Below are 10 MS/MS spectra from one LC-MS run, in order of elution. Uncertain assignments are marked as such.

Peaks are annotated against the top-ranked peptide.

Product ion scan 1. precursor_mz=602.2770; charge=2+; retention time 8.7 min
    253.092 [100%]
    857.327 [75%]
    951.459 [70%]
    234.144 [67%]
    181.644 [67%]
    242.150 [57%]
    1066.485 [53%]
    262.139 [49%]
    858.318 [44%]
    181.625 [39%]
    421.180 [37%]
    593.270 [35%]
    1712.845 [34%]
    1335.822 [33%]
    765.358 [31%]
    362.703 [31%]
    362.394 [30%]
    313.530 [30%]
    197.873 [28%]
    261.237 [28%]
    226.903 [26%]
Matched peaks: y2 +SK 234.144, y7 765.358, y9 +SV 951.459, y10 +D 1066.485, b2 +HD 253.092, b8 857.327, b4-H2O 421.180, precursor-H2O++ 593.270
Best match: HDSVTSDDISK
ID confidence: very strong
Could also be: nothing close

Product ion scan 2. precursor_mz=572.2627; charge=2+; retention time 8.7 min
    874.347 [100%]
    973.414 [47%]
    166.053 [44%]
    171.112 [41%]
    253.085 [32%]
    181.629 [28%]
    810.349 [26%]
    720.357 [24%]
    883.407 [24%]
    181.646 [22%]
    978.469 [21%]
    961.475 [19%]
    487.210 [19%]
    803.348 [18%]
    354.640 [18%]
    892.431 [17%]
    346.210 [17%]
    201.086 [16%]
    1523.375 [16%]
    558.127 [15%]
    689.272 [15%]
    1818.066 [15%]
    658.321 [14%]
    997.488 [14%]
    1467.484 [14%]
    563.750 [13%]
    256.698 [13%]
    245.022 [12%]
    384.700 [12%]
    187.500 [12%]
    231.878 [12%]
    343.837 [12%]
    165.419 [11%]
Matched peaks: y1 +M(ox) 166.053, y2 +S 253.085, y7 689.272, y9 +GQ 874.347, y10 +V 973.414, y10++ 487.210, b2 +GL 171.112, b11 978.469, y9-CH4SO 810.349, precursor-NH3++ 563.750
Best match: GLVGQHQGGGSM(ox)
ID confidence: strong
Could also be: nothing close

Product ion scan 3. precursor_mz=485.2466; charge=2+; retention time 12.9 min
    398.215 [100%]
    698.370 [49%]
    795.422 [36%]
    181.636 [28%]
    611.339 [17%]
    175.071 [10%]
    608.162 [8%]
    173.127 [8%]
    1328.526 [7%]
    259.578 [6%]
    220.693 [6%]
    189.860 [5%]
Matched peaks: y5 611.339, y6 +S 698.370, y7 +P 795.422, y7++ 398.215, b2 +SS 175.071
Best match: SSPSSLTYK
ID confidence: strong
Could also be: nothing close

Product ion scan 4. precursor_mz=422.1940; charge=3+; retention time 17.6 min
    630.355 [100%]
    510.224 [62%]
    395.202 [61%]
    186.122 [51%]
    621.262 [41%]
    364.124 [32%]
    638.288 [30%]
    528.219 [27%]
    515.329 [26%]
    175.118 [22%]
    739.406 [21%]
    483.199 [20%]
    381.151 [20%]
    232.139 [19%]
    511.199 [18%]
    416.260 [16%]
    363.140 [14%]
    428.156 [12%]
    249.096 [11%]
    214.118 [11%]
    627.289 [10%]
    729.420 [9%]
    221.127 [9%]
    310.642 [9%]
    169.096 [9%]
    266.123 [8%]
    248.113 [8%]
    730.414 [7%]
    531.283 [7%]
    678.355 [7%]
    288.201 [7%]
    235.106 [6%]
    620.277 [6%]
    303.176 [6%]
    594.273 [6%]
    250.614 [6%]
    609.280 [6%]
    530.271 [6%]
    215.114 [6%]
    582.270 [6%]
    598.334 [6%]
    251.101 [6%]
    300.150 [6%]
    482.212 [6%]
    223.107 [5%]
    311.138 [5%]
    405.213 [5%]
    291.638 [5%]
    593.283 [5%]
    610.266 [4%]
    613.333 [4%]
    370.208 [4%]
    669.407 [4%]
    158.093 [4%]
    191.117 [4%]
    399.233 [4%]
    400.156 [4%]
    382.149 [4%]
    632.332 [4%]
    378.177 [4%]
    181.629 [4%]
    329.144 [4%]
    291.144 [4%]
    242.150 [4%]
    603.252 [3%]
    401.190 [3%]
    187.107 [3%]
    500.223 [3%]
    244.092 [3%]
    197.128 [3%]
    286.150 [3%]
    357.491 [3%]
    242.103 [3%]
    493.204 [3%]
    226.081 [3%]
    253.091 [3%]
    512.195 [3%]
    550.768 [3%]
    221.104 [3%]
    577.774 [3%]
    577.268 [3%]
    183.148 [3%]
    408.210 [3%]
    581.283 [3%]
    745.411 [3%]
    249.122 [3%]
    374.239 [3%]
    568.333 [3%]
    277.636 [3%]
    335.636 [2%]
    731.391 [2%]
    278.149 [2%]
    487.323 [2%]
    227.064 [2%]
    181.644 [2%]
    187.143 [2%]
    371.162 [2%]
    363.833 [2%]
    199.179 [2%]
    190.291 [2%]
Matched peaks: y1 +R 175.118, y2 +G 232.139, y3 +Y 395.202, y4 +D 510.224, y5 +Q 638.288, y8++ +DFV 500.223, b2 +QH 266.123, b3 +D 381.151, b4 +F 528.219, b5 +V 627.289, b6++ +Q 378.177, y1-NH3 158.093, y2-NH3 215.114, y4-NH3 493.204, y5-H2O 620.277, y5-NH3 621.262, y5-H2O++ 310.642, y5-NH3++ 311.138, b2-H2O 248.113, b2-NH3 249.096, b3-H2O 363.140, b3-NH3 364.124, b4-NH3 511.199, b5-H2O 609.280, b5-NH3 610.266, int QD 244.092, int HD 253.091
Best match: QHDFVQDYGR
ID confidence: very strong
Could also be: nothing close

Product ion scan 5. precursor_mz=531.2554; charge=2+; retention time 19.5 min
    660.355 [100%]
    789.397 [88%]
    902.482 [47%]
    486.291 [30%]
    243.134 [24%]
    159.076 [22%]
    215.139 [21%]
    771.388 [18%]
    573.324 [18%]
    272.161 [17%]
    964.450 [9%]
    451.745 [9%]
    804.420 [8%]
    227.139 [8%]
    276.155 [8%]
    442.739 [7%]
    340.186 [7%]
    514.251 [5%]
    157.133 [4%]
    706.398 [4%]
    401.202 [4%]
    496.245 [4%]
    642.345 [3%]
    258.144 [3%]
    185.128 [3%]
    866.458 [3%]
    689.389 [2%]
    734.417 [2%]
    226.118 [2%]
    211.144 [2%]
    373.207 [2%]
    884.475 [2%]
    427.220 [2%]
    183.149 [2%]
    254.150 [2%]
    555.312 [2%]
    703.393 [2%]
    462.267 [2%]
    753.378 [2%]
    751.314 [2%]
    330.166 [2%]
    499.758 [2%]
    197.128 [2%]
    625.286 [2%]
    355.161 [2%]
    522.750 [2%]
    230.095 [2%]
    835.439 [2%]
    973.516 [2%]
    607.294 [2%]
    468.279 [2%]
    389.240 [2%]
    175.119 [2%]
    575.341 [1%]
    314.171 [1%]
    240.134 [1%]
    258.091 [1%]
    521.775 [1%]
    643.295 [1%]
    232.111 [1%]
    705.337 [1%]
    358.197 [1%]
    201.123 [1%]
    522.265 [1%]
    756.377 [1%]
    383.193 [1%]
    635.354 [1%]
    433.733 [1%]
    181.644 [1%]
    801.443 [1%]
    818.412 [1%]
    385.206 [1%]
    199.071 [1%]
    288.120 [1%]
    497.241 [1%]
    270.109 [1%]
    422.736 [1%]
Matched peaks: y1 +R 175.119, y4 +SSL 462.267, y6 +NL 689.389, y7 +D 804.420, y8 +C(cam) 964.450, b2 +PC(cam) 258.091, a2 230.095
Best match: PC(cam)DNLSSLR
ID confidence: moderate
Could also be: nothing close

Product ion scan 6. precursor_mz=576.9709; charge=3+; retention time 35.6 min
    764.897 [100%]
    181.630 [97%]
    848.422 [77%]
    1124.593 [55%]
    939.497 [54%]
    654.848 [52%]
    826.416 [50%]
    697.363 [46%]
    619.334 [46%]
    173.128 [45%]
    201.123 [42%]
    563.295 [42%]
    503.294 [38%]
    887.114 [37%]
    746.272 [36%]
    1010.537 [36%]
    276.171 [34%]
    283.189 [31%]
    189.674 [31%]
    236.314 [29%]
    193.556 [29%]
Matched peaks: y4 503.294, y6 +GH 697.363, y7 +E 826.416, y8 +L 939.497, y9 +A 1010.537, y10 +N 1124.593, y11++ +L 619.334, y12++ +A 654.848, y14++ +GY 764.897, b2 +VT 201.123, a2 173.128
Best match: VTGYALNALEGHSQLR
ID confidence: very strong
Could also be: nothing close

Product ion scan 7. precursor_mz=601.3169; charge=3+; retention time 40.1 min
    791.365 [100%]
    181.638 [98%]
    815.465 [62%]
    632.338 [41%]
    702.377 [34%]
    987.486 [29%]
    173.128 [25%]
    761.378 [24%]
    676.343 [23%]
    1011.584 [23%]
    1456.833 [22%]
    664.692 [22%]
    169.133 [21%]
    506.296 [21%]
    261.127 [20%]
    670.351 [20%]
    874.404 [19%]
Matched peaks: y6 702.377, y7 +L 815.465, y9 +PV 1011.584, y9++ 506.296, b5 676.343, b6 +D 791.365, b8 +PV 987.486
Best match: YRENLDPVLNN(deam)INVK
ID confidence: very weak
Could also be: YRENLDPVLN(deam)NINVK (very weak); YRENLDPVLNNIN(deam)VK (very weak)

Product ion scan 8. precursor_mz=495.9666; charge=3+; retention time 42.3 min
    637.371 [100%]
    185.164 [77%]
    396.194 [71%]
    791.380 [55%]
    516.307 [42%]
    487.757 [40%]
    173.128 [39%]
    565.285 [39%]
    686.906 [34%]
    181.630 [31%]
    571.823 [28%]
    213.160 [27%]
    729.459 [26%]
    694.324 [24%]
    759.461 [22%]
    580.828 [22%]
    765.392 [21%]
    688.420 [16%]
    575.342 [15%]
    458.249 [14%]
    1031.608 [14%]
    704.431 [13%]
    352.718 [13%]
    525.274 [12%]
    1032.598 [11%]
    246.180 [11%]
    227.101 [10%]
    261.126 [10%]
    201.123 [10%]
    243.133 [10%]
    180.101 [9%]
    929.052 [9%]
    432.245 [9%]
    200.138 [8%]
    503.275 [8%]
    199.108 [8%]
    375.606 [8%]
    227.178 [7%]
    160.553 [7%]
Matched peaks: y2 +VK 246.180, y5 +ESL 575.342, y6 +I 688.420, y7 +A 759.461, y9 +SK(cam) 1031.608, y9++ 516.307, y10++ +E 580.828, y11++ +L 637.371, y12++ +V 686.906, b2 +IV 213.160, y10-H2O++ 571.823, a2 185.164, int SL-CO 173.128, int SL 201.123, int LE 243.133
Best match: IVLESK(cam)AIESLVK
ID confidence: moderate
Could also be: nothing close

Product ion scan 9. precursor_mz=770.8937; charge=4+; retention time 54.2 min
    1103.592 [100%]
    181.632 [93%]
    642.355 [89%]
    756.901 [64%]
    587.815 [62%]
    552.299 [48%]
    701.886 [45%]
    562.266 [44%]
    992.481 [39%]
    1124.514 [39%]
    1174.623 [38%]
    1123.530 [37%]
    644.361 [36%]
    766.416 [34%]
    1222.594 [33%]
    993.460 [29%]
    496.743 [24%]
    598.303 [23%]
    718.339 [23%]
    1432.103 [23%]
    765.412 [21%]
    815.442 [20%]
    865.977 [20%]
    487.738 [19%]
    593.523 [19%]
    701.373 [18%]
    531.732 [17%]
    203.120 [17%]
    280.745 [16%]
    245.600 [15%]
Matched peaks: y5 642.355, y9 1103.592, y9++ 552.299, y10 +A 1174.623, y10++ 587.815, y11++ +L 644.361, y12++ +N 701.373, y13++ +Q 765.412, b10 992.481, b10++ 496.743, b11 +M 1123.530, b11++ 562.266, b12 +V 1222.594, y13-NH3++ 756.901, b10-H2O++ 487.738, b14-NH3++ 718.339
Best match: VN(deam)GGHPVTTQMVETVQNLAPNLHPEQIR
ID confidence: strong
Could also be: nothing close

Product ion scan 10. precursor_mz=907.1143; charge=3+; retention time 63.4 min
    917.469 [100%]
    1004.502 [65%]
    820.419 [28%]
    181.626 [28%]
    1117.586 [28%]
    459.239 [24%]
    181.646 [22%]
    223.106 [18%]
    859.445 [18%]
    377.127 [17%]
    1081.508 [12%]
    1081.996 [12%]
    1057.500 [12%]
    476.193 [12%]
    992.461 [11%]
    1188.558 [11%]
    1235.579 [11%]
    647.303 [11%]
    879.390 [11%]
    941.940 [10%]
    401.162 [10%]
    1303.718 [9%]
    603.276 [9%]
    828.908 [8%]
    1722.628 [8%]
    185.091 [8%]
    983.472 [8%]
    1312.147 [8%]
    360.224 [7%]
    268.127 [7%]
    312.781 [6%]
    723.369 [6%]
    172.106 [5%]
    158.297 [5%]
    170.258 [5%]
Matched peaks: y3 +NVK 360.224, y6 +SFE 723.369, y7 +P 820.419, y8 +P 917.469, y8++ 459.239, y9 +S 1004.502, y10 +I 1117.586, b8-H2O 879.390, a2 223.106, int PS 185.091, int PSTDVF 647.303
Best match: SYPSTDVFLVC(cam)FSVISPPSFENVK
ID confidence: strong
Could also be: nothing close

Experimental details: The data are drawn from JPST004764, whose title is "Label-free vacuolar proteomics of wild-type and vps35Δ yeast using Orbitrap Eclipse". The sample originates from Saccharomyces cerevisiae. The sample: strain: BY4741; material: isolated vacuoles; genotype: vps35 deletion; time: stationary phase. Digestion enzyme: trypsin. MS instrument: Orbitrap Eclipse | fragmentation: HCD.